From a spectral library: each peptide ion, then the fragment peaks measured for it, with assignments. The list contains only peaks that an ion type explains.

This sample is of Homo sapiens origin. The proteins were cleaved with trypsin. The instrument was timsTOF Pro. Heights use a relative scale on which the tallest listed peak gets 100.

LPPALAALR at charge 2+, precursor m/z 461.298
808.495 4 <y8>
711.451 100 <y7>
694.432 5 <y7-NH3>
614.401 20 <y6>
543.356 10 <y5>
521.306 5 <int PPALAA>
430.275 8 <y4>
424.256 4 <int PALAA>
404.759 19 <y8 2+>
359.236 3 <y3>
356.229 11 <y7 2+>
Confidence in the match: 99%

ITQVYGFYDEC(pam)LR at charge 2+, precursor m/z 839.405
1335.602 19 <y10>
1236.530 79 <y9>
1073.469 100 <y8>
1016.444 17 <y7>
869.375 32 <y6>
809.423 8 <b7>
774.350 7 <y12-NH3 2+>
723.332 16 <y11-H2O 2+>
706.319 19 <y5>
662.347 7 <b6>
605.330 20 <b5>
587.321 8 <b5-H2O>
462.250 9 <y3>
442.271 55 <b4>
343.197 36 <b3>
329.183 12 <int TQV>
325.187 33 <b3-H2O>
Confidence in the match: 99%